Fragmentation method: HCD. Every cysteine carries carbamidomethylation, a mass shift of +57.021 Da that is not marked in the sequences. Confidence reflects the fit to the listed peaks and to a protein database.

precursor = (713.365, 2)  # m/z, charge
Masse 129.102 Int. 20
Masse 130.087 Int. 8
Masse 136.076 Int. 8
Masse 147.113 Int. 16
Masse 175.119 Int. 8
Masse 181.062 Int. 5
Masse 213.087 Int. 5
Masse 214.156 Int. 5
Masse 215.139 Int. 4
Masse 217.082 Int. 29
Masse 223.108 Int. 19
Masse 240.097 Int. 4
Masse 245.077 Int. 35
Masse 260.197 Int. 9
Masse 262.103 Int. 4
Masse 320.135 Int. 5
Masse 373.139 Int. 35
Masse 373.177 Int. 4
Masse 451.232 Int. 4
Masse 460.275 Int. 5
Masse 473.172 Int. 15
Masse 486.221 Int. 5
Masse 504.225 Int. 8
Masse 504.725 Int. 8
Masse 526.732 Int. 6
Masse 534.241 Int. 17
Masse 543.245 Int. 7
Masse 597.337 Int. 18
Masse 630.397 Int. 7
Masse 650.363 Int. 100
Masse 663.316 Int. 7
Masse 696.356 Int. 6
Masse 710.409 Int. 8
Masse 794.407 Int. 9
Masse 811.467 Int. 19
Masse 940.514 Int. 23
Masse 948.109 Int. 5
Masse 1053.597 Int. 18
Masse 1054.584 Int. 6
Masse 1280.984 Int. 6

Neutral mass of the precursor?
1424.715 Da, the result of (m/z minus 1.00728) times 2.

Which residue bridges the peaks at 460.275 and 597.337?
Peak-to-peak difference 137.062; matches histidine (H), residue mass 137.059.

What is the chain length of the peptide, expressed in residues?
12 residues in total.

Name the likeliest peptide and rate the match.
DEQLETLHEALK
Chance of being right: 0.99

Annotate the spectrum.
129.102: y1-H2O; 130.087: y1-NH3; 147.113: y1; 215.139: TL internal; 217.082: a2; 245.077: b2; 260.197: y2; 373.139: b3; 451.232: LHEA internal; 460.275: y4; 486.221: b4; 597.337: y5; 811.467: y7; 940.514: y8; 1053.597: y9